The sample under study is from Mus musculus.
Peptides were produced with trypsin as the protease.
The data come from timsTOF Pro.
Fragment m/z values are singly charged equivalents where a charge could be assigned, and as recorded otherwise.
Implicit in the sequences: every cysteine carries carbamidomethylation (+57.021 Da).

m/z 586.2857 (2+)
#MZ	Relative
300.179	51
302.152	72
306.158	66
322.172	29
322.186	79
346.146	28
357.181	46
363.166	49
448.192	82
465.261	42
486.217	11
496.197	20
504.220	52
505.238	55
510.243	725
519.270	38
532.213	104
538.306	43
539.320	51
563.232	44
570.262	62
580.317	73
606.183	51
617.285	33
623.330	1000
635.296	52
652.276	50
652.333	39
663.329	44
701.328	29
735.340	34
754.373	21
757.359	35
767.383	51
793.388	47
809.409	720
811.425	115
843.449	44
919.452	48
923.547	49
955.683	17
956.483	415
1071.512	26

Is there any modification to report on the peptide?
No reportable modification.

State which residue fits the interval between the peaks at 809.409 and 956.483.
The gap amounts to 147.074; the matching residue is phenylalanine (F) at residue mass 147.068.

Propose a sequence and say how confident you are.
TNFWIGMFR
P(correct): 99%

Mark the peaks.
322.19 = y(2) | 510.24 = y(4) | 623.33 = y(5) | 809.41 = y(6) | 956.48 = y(7) | 363.17 = b(3) | 532.21 = b(4)-17 | 701.33 = b(6)-18 | 302.15 = IGM internal

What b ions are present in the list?
b3.

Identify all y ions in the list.
y2, y4, y5, y6 and y7.

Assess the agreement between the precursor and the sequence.
Error in ppm: -6.5 (calculated m/z 586.2895).